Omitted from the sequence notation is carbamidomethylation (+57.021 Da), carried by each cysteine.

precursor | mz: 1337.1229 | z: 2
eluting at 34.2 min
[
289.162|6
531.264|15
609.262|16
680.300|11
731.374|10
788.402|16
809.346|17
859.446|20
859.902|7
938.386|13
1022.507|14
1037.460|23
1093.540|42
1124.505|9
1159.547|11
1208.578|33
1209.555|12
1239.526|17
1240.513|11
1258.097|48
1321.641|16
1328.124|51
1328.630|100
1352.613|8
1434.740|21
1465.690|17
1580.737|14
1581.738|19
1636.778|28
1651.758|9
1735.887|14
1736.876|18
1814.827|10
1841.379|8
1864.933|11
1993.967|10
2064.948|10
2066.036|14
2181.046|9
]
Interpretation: GTPTHDAEEVSDLIDAYAGSLGGQGGR
Conf.: firm
Chemical formula: C111H173N33O44; Explained intensity: 92%; Bonds covered: 18 of 26; Protein match: Peptidase, M16 (Pitrilysin) family (MXAN_1141, Q1DD72); Protein positions: 582-608; Organism: Myxococcus xanthus; Observed mass: 2672.231 Da; Order not shown by the fragments: G1-T2, T4-D6, S20-L21, G22-Q24, G25-R27
What each peak is: 289.162 [y3], 531.264 [y6], 609.262 [b6], 680.300 [b7], 731.374 [y8], 788.402 [y9], 809.346 [b8], 859.446 [y10], 938.386 [b9], 1022.507 [y11], 1037.460 [b10], 1093.540 [y12], 1124.505 [b11], 1208.578 [y13], 1209.555 [y24++], 1239.526 [b12], 1258.097 [y25++], 1321.641 [y14], 1328.124 [prec-H2O++], 1328.630 [prec-NH3++], 1352.613 [b13], 1434.740 [y15], 1465.690 [b14], 1580.737 [b15], 1581.738 [b15 M+1], 1636.778 [y17], 1651.758 [b16], 1735.887 [y18], 1736.876 [y18 M+1], 1814.827 [b17], 1864.933 [y19], 1993.967 [y20], 2064.948 [y21]

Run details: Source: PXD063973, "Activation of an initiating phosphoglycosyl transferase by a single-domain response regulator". The sample originates from Myxococcus xanthus DK 1622. Experimental condition: strain: DK1622 background; material: cells. Peptides were generated by digestion with trypsin. Run on Orbitrap Exploris 480, fragmented with HCD.